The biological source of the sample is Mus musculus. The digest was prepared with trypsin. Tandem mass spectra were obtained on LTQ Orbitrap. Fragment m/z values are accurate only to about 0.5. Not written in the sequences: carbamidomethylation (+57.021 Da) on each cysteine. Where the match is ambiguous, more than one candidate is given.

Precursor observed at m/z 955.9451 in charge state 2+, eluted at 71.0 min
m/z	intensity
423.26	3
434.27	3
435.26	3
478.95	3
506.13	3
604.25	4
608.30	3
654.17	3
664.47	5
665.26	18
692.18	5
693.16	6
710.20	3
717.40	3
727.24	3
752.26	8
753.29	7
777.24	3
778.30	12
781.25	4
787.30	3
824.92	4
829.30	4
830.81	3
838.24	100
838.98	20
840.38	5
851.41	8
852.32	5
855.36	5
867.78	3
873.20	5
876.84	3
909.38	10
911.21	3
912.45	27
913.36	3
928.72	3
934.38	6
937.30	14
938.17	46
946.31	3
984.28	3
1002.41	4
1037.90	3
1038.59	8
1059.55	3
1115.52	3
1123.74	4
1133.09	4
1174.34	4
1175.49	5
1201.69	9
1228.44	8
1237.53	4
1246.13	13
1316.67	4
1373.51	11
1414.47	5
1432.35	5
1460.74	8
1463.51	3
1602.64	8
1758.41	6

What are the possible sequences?
- TGYESGDYEMLGEGLGVK[Label:13C(6)] | 99%

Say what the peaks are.
y6 608.30 | y7 665.26 | b7-H2O 692.18 | b7 710.20 | y8 778.30 | b8-H2O 855.36 | b8 873.20 | y16 2+ 876.84 | y9 909.38 | b9-H2O 984.28 | b9 1002.41 | y10 1038.59 | b10 1133.09 | y11 1201.69 | b11-H2O 1228.44 | b11 1246.13 | y12 1316.67 | y13 1373.51 | b13-H2O 1414.47 | b13 1432.35 | y14 1460.74 | b15 1602.64

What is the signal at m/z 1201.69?
m/z 1201.69, ion y11, the last 11 residues (YEMLGEGLGVK), charge 1+.

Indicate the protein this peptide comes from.
Dynactin subunit 2 (Dctn2, Q99KJ8), residues 79 to 96.

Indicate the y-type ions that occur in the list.
y6, y7, y8, y9, y10, y11, y12, y13, y14 and y16.